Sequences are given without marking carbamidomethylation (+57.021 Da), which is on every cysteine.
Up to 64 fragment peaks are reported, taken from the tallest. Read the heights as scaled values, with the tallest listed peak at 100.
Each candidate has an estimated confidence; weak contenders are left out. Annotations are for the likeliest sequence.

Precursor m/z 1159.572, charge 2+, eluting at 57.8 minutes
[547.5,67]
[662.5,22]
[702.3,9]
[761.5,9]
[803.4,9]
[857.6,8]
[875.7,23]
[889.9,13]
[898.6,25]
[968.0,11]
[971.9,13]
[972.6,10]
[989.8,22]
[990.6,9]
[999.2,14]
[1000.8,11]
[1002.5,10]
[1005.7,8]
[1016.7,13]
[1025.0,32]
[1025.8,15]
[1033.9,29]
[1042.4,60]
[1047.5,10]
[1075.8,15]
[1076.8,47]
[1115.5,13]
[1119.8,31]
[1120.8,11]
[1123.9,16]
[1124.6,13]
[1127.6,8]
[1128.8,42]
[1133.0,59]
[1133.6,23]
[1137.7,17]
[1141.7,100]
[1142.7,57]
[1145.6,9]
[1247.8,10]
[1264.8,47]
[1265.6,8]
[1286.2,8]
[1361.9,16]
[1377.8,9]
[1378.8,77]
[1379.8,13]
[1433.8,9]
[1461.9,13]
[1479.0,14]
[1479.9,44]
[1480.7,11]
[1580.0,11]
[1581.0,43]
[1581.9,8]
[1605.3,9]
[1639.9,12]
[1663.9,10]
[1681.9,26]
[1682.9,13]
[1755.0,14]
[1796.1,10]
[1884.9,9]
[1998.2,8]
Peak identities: 547.5 [y4] | 662.5 [y5] | 761.5 [y6] | 857.6 [y7-H2O] | 875.7 [y7] | 898.6 [y16(2+)] | 989.8 [y8] | 990.6 [y8 M+1] | 999.2 [y18(2+)] | 1042.4 [y19(2+)] | 1076.8 [y9] | 1127.6 [a11] | 1137.7 [b11-H2O] | 1247.8 [y11-NH3] | 1264.8 [y11] | 1361.9 [y12-NH3] | 1378.8 [y12] | 1379.8 [y12 M+1] | 1461.9 [y13-H2O] | 1479.9 [y13] | 1581.0 [y14] | 1581.9 [y14 M+1] | 1639.9 [b16-NH3] | 1663.9 [y15-H2O] | 1681.9 [y15] | 1682.9 [y15 M+1] | 1755.0 [b17-NH3] | 1796.1 [y16] | 1884.9 [b18] | 1998.2 [b19]
Proposed peptides:
* SFSSNNTTTNTSSNNVDILK[+8.0142]R[+10.0083], probability 99%
Chemical formula: C81[13C]12H154N24[15N]6O38
Share of listed intensity explained: 51%
Backbone bonds with an ion: 16 of 20
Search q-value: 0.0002
Source protein: Cell cycle protein GpsB (gpsB, A6QGZ6)
Species: Staphylococcus aureus

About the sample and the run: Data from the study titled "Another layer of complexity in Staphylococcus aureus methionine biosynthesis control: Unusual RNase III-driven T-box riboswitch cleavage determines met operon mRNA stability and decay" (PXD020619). The sample derives from Staphylococcus aureus subsp. aureus str. Newman. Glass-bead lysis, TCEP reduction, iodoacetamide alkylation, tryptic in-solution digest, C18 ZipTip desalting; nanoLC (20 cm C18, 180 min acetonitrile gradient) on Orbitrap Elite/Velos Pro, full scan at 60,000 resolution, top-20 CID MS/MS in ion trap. The peptides result from digestion with trypsin. Fragmentation was done with CID. The fragment scans are low resolution (about ±0.5 m/z).